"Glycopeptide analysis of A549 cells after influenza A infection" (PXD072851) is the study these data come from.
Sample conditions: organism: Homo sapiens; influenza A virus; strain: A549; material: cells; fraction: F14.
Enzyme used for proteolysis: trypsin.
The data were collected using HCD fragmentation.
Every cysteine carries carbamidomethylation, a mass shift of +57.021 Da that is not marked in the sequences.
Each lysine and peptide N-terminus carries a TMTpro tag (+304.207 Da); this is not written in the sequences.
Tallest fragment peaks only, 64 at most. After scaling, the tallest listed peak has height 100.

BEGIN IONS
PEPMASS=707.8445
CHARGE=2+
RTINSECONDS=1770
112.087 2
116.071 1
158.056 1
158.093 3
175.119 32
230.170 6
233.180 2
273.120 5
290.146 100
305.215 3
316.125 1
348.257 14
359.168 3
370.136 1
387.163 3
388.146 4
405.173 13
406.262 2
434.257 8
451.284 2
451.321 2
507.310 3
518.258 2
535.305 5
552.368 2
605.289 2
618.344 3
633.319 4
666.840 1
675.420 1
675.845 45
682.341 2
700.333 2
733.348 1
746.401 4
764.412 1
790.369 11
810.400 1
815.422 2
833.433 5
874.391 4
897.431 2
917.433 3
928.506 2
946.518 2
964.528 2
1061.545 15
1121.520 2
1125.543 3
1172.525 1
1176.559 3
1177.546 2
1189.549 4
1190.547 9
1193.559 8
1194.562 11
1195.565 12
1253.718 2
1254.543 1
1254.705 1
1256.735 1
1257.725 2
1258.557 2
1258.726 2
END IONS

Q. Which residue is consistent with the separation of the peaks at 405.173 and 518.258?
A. The gap amounts to 113.085; the matching residue is leucine or isoleucine (L/I) at residue mass 113.084.

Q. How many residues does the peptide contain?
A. A total of 9 residues.

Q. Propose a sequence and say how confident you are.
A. ETM(+15.99)QSLN(+0.98)DR
Confidence: near certain

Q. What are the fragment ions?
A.
112.09,imm R-NH3
158.09,y1-NH3
175.12,y1
273.12,y2-NH3
290.15,y2
305.22,cleaved tag
387.16,y3-H2O
388.15,y3-NH3
405.17,y3
406.26,a1
434.26,b1
507.31,a2
518.26,y4
535.31,b2
605.29,y5
618.34,b3-CH4SO
675.85,p-CH4SO++
682.34,b3
733.35,y6
746.40,b4-CH4SO
810.40,b4
833.43,b5-CH4SO
897.43,b5
917.43,y8-CH4SO
946.52,b6-CH4SO
1061.55,b7-CH4SO
1125.54,b7

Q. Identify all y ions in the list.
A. y1, y2, y3, y4, y5 and y6.